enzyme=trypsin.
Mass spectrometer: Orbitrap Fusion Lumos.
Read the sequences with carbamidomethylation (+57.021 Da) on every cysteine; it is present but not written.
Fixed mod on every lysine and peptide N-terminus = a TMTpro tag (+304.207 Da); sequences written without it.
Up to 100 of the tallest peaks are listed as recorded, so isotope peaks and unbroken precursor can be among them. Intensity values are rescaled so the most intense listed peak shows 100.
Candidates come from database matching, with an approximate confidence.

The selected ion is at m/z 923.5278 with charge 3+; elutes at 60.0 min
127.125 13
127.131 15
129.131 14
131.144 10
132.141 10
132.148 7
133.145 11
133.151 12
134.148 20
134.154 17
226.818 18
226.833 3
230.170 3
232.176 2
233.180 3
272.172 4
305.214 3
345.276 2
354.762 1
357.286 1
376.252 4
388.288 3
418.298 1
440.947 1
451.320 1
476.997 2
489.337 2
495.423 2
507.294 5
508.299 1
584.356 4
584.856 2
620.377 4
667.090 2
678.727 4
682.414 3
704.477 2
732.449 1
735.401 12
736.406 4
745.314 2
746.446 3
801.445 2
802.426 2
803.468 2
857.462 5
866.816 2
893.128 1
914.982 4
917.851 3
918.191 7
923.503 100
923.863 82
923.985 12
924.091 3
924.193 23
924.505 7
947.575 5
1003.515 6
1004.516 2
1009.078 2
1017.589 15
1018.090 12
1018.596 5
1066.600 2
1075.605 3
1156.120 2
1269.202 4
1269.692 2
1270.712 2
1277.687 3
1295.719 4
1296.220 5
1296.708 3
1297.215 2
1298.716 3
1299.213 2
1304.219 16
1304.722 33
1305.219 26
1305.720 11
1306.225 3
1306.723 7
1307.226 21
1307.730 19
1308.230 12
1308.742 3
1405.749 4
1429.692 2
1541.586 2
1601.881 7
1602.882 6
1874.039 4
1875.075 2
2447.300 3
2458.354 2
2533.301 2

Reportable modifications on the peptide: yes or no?
No, nothing to report.

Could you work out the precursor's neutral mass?
Taking the proton mass 1.00728 off the m/z and then multiplying by 3 gives 2767.562 Da.

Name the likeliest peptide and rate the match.
AMIDKPVQNSEGWKPR
Assignment confidence: 99%

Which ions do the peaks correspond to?
127.125 = reporter ion | 127.131 = reporter ion | 129.131 = reporter ion | 131.144 = reporter ion | 132.141 = reporter ion | 132.148 = reporter ion | 133.145 = reporter ion | 133.151 = reporter ion | 134.148 = reporter ion | 134.154 = reporter ion | 272.172 = y2 | 305.214 = tag ion | 376.252 = b1 | 507.294 = b2 | 508.299 = b2 M+1 | 584.356 = b5²⁺ | 584.856 = b5²⁺ M+1 | 620.377 = b3 | 682.414 = b7²⁺ | 704.477 = y3 | 735.401 = b4 | 736.406 = b4 M+1 | 746.446 = b8²⁺ | 801.445 = y11²⁺ | 803.468 = b9²⁺ | 917.851 = parent-NH3³⁺ | 918.191 = parent-NH3³⁺ M+1 | 947.575 = y5 | 1009.078 = y12-NH3²⁺ | 1017.589 = y12²⁺ | 1018.090 = y12²⁺ M+1 | 1018.596 = y12²⁺ M+2 | 1066.600 = y13-NH3²⁺ | 1277.687 = y8 | 1405.749 = y9 | 1601.881 = y11 | 1602.882 = y11 M+1

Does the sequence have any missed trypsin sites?
Count: 0.

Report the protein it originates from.
3-methyl-2-oxobutanoate dehydrogenase (2-methylpropanoyl-transferring) (Bd0974, Q6MP89), residues 189 to 204.

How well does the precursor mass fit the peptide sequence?
That is an error of -0.3 ppm, since the calculated m/z is 923.5281.

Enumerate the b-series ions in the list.
b1, b2, b3, b4, b5, b7, b8 and b9.